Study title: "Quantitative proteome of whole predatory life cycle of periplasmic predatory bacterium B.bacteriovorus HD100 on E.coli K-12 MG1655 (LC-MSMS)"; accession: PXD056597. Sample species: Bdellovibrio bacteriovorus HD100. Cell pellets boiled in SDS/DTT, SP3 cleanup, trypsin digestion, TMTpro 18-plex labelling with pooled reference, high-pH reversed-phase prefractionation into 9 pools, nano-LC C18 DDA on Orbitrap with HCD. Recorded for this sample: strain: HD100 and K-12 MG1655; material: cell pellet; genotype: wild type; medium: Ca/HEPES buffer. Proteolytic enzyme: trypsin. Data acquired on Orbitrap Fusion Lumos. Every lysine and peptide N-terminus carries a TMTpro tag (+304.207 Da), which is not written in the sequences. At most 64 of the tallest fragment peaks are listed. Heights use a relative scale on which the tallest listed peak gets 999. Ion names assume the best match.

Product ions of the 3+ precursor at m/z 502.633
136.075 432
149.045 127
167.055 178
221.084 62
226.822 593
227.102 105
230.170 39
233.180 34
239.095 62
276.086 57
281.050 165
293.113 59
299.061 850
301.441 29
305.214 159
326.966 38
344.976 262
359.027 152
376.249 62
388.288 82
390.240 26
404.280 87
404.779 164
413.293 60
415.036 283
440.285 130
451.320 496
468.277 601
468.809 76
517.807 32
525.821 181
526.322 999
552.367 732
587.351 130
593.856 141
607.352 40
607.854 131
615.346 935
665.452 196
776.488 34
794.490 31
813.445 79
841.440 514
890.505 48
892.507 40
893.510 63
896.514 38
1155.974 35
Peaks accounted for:
y1	451.320
y2	552.367
y3	665.452
y4	794.490
b1	468.277
b2	615.346
b4	841.440
y4-H2O	776.488
a1	440.285
a2	587.351
a4	813.445
internal PE	227.102
imm. Y	136.075
tag ion	305.214
Best hit: YFPEITK (99%)
Modified residues: only the fixed ones
Elemental formula: C60[13C]14H114N10[15N]4O18
Matched intensity: 46%
Bond coverage: 6 of 6
Taxon: Bdellovibrio bacteriovorus
Precursor neutral mass: 1504.877 Da
Order not shown by the fragments: none